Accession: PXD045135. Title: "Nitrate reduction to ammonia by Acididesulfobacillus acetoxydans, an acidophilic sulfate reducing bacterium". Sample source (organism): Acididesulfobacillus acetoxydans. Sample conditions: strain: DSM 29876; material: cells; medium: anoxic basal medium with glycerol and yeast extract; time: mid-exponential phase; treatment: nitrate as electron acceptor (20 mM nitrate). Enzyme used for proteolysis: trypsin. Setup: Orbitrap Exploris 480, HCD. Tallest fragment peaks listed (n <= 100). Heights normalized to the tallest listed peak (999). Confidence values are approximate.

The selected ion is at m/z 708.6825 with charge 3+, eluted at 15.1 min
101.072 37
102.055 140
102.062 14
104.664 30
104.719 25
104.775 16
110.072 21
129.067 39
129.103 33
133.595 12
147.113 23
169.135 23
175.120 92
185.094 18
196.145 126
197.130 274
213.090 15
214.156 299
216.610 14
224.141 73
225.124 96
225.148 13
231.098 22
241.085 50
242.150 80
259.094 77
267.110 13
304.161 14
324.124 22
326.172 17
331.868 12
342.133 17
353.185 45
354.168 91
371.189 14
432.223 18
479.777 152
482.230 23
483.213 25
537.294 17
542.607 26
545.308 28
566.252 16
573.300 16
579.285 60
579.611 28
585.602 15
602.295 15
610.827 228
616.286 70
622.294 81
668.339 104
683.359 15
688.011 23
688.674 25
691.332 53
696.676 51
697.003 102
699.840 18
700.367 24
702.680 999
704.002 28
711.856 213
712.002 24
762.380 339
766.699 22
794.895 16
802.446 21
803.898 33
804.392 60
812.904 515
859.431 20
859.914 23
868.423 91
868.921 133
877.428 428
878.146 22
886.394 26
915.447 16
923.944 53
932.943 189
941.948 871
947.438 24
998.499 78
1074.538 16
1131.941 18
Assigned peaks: 101.07 a1, 102.06 E immonium, 175.12 y1, 213.09 ET-18 internal, 214.16 a2, 224.14 b2-18, 225.12 b2-17, 231.10 ET internal, 241.09 EE-18 internal, 242.15 b2, 259.09 EE internal, 304.16 y2, 353.19 b3-18, 354.17 b3-17, 432.22 y3, 479.78 y7^2, 482.23 b4-18, 483.21 b4-17, 537.29 y8^2, 545.31 y4, 610.83 y9^2, 668.34 y10^2, 702.68 p-18^3, 711.86 y11^2, 762.38 y12^2, 802.45 y6, 803.90 y13-18^2, 804.39 y13-17^2, 812.90 y13^2, 868.42 y14-18^2, 868.92 y14-17^2, 877.43 y14^2, 932.94 y15-18^2, 941.95 y15^2, 998.50 y16^2
Proposed peptide: QIEETTSDFDREKLQER [firm]
Elemental formula: C88H142N26O35
Error: +5.9 ppm
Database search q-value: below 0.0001
Species: Acididesulfobacillus acetoxydans
Residues whose order the peaks leave open: E12-K13